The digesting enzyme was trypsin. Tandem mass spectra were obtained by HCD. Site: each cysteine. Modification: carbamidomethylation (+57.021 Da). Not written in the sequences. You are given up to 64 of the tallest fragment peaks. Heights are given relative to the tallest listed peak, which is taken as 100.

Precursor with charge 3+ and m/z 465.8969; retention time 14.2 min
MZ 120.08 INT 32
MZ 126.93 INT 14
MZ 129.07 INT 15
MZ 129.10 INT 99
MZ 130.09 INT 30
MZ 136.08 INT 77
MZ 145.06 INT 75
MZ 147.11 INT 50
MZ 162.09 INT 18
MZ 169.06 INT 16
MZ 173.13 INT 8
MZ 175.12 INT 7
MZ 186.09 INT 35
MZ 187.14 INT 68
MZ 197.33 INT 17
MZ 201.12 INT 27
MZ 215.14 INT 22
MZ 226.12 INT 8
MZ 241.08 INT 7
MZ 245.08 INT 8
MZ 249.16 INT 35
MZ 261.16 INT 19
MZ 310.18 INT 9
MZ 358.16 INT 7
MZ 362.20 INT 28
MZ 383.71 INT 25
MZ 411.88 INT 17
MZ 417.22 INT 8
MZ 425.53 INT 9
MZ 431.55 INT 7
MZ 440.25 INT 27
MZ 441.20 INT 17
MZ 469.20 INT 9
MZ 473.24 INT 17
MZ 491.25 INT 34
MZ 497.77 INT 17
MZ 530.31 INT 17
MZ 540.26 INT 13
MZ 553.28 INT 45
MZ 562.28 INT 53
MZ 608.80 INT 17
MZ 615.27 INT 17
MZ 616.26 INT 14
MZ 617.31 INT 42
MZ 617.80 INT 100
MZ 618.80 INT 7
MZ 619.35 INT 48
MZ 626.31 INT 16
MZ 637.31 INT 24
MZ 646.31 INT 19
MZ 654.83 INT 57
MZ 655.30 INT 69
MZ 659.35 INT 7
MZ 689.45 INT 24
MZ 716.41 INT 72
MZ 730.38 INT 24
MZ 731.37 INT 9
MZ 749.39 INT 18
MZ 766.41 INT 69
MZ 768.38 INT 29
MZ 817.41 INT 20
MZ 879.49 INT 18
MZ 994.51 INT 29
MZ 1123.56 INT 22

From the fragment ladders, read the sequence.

Precursor at m/z 465.8969 and 3+, hence neutral mass 1394.669 Da.

y series, C-terminal end first, starting from the mass of water plus a proton (19.018):
y1 147.11: +128.09 = K
y2 261.16: +114.05 = N
y3 362.20: +101.04 = T
y4 491.25: +129.05 = E
y5 619.35: +128.10 = K
y6 766.41: +147.06 = F
y7 879.49: +113.08 = L/I
y8 994.51: +115.02 = D
y9 1123.56: +129.05 = E
Gap between the last y ion and the whole peptide (MH+): 272.12 = an unresolved gap

These singly charged ions give only part of the sequence: <272.12>EDLFKETNK. Any L could be I.

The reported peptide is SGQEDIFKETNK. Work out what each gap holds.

- SGQ: calculated 272.112, observed 272.12
Whole peptide: calculated 1394.668 Da, measured 1394.669.

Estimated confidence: 99%
Peak labels: 147.11 -> y1+, 261.16 -> y2+, 362.20 -> y3+, 491.25 -> y4+, 619.35 -> y5+, 310.18 -> y5++, 766.41 -> y6+, 383.71 -> y6++, 879.49 -> y7+, 440.25 -> y7++, 994.51 -> y8+, 497.77 -> y8++, 1123.56 -> y9+, 562.28 -> y9++, 626.31 -> y10++, 654.83 -> y11++, 145.06 -> b2+, 129.10 -> y1-H2O+, 130.09 -> y1-NH3+, 473.24 -> y4-H2O+, 749.39 -> y6-NH3+, 553.28 -> y9-H2O++, 617.31 -> y10-H2O++, 617.80 -> y10-NH3++, 646.31 -> y11-NH3++, 186.09 -> internal GQ, 245.08 -> internal ED, 358.16 -> internal EDI, 120.08 -> imm F